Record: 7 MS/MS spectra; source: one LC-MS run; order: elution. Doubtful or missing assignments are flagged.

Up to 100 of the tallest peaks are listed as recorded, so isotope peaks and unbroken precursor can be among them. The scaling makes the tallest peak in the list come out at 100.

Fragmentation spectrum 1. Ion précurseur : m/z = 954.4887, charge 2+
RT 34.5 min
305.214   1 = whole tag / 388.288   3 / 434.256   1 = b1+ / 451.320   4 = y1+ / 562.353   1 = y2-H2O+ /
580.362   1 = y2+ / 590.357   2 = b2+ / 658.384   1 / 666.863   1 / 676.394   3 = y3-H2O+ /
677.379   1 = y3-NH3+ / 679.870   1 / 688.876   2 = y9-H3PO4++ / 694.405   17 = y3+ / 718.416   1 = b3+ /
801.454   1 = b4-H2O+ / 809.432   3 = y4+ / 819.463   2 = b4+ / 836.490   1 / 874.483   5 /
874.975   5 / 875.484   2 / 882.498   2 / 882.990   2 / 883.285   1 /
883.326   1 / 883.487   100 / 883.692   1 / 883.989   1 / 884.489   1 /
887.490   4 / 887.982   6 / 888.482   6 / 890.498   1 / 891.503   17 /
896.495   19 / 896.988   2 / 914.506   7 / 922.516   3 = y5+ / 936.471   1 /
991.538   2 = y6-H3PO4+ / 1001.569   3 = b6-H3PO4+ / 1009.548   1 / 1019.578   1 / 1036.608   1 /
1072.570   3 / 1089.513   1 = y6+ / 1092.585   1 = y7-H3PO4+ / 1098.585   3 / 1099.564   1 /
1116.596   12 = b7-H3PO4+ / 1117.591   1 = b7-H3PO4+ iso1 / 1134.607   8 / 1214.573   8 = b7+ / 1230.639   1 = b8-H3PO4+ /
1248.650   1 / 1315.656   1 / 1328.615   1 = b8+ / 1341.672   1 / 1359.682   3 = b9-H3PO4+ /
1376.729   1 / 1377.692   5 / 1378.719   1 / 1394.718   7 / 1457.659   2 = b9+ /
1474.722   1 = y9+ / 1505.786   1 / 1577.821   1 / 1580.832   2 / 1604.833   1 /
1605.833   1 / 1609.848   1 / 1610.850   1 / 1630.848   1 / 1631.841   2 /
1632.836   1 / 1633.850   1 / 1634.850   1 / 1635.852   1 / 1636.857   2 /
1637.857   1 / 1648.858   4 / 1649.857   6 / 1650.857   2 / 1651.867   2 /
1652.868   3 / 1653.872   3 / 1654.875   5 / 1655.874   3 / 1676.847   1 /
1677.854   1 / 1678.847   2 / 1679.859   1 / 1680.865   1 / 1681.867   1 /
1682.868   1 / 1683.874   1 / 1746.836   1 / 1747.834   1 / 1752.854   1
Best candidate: (+304.21)-ERQTS(+79.97)LDNEK(+304.21), 0.98
Intensity explained: 22%
Observed mass: 1906.963 Da

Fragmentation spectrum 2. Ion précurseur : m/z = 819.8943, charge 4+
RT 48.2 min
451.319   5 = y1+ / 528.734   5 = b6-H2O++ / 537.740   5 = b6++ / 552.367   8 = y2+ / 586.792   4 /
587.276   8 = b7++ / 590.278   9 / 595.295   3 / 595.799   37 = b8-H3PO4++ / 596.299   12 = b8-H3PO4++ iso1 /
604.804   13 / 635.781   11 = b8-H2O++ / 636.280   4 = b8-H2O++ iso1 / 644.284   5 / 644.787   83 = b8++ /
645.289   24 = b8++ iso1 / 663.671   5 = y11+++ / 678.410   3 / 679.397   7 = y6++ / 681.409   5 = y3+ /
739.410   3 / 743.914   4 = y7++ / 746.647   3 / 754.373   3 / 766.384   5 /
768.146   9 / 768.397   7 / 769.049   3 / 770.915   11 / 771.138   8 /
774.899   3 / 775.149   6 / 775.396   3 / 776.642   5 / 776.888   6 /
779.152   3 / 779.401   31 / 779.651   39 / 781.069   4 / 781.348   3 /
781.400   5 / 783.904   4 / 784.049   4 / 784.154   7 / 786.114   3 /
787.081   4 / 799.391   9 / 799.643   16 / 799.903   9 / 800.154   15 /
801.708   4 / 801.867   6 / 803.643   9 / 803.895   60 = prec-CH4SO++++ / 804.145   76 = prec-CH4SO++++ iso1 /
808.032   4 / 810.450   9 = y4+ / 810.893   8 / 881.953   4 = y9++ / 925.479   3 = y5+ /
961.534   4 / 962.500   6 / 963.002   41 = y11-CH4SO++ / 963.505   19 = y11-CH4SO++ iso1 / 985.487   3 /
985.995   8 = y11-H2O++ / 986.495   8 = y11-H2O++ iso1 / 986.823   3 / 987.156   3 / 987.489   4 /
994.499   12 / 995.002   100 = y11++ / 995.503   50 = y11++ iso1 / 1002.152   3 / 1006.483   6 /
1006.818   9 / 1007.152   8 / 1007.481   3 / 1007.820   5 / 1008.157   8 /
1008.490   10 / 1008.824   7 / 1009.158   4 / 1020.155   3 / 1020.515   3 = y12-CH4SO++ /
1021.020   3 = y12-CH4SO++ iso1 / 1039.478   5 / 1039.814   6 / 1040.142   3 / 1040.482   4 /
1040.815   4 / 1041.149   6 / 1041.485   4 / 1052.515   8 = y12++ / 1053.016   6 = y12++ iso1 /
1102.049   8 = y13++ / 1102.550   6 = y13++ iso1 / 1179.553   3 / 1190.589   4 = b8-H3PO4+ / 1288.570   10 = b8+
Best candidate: (+304.21)-GRS(+79.97)C(+57.02)TQVDPEM(+15.99)EEK(+304.21)DEETK(+304.21), 0.75; or (+304.21)-GRSC(+57.02)T(+79.97)QVDPEM(+15.99)EEK(+304.21)DEETK(+304.21), 0.25
These differ only in where the modification sits.
Observed mass: 3275.548 Da

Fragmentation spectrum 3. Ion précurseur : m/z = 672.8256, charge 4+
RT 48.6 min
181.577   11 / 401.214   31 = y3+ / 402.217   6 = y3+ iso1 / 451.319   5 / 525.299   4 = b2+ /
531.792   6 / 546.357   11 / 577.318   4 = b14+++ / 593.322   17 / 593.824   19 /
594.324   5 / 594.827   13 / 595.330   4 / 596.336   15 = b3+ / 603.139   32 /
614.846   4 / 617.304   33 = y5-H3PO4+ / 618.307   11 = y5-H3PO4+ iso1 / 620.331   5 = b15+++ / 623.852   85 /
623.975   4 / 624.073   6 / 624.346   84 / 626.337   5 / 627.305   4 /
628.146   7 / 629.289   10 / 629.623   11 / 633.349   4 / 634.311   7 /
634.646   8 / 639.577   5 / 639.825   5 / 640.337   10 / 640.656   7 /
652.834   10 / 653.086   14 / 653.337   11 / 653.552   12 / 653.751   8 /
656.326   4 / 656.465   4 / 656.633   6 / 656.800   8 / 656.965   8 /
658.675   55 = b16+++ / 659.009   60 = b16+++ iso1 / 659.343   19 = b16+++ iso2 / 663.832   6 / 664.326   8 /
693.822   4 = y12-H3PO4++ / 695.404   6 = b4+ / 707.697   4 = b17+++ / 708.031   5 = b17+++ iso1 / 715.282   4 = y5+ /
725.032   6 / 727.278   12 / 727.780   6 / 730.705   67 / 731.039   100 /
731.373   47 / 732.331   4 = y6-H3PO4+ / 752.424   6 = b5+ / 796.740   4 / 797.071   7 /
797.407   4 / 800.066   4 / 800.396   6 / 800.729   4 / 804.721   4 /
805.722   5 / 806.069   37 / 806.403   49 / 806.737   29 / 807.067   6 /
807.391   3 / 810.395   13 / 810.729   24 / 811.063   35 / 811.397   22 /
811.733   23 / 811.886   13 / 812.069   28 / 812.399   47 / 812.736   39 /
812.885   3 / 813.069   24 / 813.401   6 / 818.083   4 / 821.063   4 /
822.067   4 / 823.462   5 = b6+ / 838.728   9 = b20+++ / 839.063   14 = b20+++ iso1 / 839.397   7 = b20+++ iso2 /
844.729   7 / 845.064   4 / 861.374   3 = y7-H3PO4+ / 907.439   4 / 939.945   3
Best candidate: (+304.21)-GYAVGAQPRPSANREDFS(+79.97)PER, 0.99
Intensity explained: 21%
Observed mass: 2687.273 Da

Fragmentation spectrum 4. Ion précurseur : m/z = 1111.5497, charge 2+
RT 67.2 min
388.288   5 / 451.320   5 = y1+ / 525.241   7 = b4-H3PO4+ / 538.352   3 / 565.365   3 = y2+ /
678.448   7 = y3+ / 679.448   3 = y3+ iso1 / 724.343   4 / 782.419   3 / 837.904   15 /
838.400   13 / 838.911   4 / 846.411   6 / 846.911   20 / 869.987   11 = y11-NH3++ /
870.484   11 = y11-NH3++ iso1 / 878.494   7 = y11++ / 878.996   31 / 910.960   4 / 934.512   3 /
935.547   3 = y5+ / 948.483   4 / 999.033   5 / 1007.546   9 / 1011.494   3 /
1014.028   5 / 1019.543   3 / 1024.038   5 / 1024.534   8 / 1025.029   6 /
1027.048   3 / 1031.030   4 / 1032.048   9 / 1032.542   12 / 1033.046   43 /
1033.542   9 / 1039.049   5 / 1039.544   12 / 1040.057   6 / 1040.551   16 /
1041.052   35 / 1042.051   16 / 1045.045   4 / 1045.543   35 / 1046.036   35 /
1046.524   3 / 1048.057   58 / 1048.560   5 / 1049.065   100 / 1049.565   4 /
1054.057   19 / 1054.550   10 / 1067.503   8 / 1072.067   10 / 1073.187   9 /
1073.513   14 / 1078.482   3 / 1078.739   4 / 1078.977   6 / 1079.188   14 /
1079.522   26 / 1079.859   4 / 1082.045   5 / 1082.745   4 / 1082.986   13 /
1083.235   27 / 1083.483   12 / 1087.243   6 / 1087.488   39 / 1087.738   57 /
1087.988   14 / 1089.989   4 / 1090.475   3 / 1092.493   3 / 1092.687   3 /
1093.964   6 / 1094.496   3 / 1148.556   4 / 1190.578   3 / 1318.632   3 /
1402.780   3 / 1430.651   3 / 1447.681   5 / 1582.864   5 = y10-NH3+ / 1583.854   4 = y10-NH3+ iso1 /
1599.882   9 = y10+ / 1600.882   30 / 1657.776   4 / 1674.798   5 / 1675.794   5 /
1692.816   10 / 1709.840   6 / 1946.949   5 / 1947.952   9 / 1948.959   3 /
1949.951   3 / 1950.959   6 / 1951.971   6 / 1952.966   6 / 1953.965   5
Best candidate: (+42.01)-S(+79.97)QERPTFYRQELNK(+304.21), 0.90
Intensity explained: 7%
Observed mass: 2221.085 Da

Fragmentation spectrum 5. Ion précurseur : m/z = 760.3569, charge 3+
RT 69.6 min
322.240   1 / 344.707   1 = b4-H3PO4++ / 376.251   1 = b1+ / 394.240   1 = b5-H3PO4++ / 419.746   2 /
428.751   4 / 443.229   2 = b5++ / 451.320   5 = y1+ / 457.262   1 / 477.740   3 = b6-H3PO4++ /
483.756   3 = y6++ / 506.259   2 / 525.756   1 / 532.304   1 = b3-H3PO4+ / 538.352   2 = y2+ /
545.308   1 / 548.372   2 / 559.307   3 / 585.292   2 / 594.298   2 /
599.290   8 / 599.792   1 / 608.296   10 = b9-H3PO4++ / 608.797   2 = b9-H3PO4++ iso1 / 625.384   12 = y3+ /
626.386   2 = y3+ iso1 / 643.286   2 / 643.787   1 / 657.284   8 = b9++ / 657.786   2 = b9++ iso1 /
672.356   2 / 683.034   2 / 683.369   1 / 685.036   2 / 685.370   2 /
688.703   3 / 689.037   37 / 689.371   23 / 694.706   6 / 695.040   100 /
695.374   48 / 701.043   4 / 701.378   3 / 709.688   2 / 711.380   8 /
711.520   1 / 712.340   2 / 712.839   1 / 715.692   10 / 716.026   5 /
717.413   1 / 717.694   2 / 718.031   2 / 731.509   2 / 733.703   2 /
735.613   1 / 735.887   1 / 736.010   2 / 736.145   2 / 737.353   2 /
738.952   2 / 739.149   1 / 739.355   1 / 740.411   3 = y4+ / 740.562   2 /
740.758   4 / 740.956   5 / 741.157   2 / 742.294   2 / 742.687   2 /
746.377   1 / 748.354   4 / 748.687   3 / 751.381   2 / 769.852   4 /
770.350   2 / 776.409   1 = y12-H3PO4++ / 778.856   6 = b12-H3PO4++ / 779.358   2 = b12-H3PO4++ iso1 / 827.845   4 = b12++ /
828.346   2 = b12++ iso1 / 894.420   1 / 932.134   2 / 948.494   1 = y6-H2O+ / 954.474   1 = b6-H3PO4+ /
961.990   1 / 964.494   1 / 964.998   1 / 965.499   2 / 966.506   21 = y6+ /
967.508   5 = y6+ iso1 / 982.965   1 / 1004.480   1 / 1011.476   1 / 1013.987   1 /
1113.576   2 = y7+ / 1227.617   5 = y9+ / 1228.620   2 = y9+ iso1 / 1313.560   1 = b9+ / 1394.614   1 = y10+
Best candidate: (+304.21)-ASS(+79.97)RVS(+79.97)GGFPEDSSK(+304.21), 0.65; or (+304.21)-AS(+79.97)SRVS(+79.97)GGFPEDSSK(+304.21), 0.35
These differ only in where the modification sits.
Observed mass: 2278.049 Da

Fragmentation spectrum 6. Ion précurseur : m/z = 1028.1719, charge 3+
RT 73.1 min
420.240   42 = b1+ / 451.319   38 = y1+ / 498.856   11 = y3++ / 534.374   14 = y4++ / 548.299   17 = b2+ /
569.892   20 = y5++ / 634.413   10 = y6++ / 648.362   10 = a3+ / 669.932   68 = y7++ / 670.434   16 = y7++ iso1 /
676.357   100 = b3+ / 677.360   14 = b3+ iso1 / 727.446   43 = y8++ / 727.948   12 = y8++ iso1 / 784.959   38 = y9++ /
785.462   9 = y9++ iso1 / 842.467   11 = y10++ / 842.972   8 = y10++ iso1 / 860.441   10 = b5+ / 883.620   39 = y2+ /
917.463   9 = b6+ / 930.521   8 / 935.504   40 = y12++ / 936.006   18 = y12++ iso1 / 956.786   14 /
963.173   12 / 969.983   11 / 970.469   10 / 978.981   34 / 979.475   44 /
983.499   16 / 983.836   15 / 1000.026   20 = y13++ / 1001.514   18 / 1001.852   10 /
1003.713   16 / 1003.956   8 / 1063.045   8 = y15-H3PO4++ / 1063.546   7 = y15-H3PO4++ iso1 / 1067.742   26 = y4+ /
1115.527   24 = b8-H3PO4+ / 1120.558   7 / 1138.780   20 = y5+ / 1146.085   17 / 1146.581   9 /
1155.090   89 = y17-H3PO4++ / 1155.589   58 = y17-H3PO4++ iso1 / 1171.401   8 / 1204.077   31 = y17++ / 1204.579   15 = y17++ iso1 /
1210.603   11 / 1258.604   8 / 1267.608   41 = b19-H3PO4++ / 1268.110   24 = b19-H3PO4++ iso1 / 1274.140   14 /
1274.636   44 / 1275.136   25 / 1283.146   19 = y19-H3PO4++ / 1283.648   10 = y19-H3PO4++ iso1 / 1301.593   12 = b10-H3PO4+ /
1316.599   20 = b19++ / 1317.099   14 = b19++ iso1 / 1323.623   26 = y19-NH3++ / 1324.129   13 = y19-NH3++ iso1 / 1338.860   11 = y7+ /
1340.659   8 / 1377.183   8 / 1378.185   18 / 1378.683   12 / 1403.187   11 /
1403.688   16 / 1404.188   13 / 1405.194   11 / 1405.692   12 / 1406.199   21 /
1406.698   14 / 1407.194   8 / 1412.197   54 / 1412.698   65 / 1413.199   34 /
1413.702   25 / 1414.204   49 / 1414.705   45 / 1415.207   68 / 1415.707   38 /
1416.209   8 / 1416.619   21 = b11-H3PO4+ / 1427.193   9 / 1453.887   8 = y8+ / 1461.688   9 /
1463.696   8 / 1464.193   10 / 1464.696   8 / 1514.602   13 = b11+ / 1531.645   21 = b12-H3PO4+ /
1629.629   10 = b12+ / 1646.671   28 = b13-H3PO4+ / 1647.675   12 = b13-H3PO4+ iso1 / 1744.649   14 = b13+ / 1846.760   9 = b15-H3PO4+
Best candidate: (+304.21)-DQQPSGS(+79.97)EGEDDDAEAALK(+304.21)K(+304.21), 0.99
Intensity explained: 56%
Observed mass: 3081.494 Da

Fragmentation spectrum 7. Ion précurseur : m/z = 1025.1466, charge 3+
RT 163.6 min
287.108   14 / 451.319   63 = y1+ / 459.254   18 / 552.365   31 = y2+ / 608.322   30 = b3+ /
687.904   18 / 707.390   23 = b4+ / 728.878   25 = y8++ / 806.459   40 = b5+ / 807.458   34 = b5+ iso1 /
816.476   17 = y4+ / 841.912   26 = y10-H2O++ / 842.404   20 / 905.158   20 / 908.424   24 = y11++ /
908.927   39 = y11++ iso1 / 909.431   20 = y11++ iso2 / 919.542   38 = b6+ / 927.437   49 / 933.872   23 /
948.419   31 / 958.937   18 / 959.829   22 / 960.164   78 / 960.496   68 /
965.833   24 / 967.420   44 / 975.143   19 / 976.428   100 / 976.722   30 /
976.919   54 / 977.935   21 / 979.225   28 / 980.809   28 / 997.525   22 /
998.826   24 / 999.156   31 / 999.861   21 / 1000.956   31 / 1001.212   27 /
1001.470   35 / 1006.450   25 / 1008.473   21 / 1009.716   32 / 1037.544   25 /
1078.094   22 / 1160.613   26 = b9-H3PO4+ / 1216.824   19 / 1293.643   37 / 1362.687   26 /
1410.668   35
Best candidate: (+304.21)-SSEVVLS(+79.97)GDDEDY(+79.97)QRIYTTK(+304.21), 0.60; or (+304.21)-SSEVVLS(+79.97)GDDEDYQRIY(+79.97)TTK(+304.21), 0.10; or (+304.21)-SSEVVLS(+79.97)GDDEDYQRIYT(+79.97)TK(+304.21), 0.05; or (+304.21)-SSEVVLSGDDEDY(+79.97)QRIYT(+79.97)TK(+304.21), 0.05
These differ only in where the modification sits.
Observed mass: 3072.418 Da

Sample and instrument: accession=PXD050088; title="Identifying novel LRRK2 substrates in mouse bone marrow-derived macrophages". Sample organism: Mus musculus. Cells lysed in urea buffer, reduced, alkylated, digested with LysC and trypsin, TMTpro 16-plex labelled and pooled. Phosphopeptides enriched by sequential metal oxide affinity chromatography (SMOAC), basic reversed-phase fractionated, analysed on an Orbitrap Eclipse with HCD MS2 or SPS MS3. Sample conditions: material: bone marrow-derived macrophages. Proteins were digested with trypsin. Fragmentation was carried out by CID, with Orbitrap Eclipse as the instrument.